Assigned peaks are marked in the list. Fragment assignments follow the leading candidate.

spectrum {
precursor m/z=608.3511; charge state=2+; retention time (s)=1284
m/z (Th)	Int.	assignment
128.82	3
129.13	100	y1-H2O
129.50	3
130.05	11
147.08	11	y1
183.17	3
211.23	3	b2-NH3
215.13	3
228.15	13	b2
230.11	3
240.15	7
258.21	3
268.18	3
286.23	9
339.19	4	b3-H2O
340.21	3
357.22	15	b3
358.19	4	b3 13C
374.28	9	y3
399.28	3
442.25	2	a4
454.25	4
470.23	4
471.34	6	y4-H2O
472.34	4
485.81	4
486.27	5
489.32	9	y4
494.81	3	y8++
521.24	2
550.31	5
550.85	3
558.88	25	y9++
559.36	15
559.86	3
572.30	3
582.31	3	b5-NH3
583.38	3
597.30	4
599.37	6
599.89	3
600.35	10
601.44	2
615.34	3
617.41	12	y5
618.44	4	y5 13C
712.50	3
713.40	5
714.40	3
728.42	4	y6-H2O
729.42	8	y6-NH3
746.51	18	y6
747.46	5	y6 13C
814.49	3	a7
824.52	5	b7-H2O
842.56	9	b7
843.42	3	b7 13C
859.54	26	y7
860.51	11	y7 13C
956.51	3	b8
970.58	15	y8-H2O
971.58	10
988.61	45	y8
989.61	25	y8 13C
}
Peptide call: VKEIEKDNIK (very strong, 99%)
PTMs: none
Calculated monoisotopic mass: 1214.6871 Da
Share of listed intensity explained: 72%
Cleavages seen: 9 of 9
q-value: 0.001
Source protein: ABC transporter domain-containing protein (CHLRE_08g372250v5, A0A2K3DH98)
Protein positions: 666-675
Species: Chlamydomonas reinhardtii
Neutral mass: 1214.688 Da

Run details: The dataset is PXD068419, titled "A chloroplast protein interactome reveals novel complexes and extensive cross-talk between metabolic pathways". Material from Chlamydomonas reinhardtii was analysed. Conditions of this sample: material: cells; genotype: expressing Venus-3xFLAG-tagged chloroplast protein; treatment: anti-FLAG affinity purification; medium: TP medium, air bubbling, 150 umol photons m-2 s-1 light; extract: FLAG pull-down eluate, in-gel tryptic digest. Digestion: trypsin. Instrument for these spectra: Orbitrap Fusion Lumos. Fragment masses are of low resolution, good to about 0.5 m/z.